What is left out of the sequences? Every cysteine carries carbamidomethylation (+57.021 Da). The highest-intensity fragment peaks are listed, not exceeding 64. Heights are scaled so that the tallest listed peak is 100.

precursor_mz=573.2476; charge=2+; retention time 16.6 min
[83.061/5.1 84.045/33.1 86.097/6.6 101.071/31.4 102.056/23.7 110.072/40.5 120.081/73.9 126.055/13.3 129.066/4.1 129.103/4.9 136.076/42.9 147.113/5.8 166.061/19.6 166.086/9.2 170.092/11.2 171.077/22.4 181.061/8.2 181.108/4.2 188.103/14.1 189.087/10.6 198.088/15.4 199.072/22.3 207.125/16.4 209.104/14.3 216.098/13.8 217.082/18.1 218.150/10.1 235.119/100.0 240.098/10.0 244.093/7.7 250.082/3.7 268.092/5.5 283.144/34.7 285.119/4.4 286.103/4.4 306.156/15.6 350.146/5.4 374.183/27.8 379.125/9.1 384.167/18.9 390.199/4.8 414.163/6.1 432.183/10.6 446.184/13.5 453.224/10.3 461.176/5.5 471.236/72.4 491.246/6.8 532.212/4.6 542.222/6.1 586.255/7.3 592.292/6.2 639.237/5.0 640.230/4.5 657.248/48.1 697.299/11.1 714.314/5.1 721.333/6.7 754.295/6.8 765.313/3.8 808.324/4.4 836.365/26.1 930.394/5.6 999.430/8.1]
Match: QSSEQDPHAF
Match probability: 0.99
Molecular formula: C48H68N14O19
Error: +1.9 ppm
Backbone bonds with an ion: 5 of 9
Precursor neutral mass: 1144.481 Da
Ion assignments:
  84.045 immonium E-H2O
  101.071 a1
  102.056 immonium E
  110.072 immonium H
  120.081 immonium F
  166.086 y1
  181.108 int. HA-CO
  188.103 a2
  189.087 int. SE-CO
  198.088 b2-H2O
  199.072 b2-NH3
  207.125 int. PH-CO
  209.104 int. HA
  216.098 b2
  217.082 int. SE
  235.119 int. PH
  244.093 int. QD
  285.119 b3-H2O
  286.103 b3-NH3
  306.156 int. PHA
  350.146 int. DPH
  374.183 y3
  414.163 b4-H2O
  446.184 b8-H2O++
  453.224 y4-H2O
  471.236 y4
  542.222 b5-H2O
  657.248 b6-H2O
  697.299 y6-NH3
  714.314 y6
  754.295 b7-H2O
  930.394 y8

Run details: Peptides were generated by digestion with trypsin. For these spectra the fragmentation method was HCD.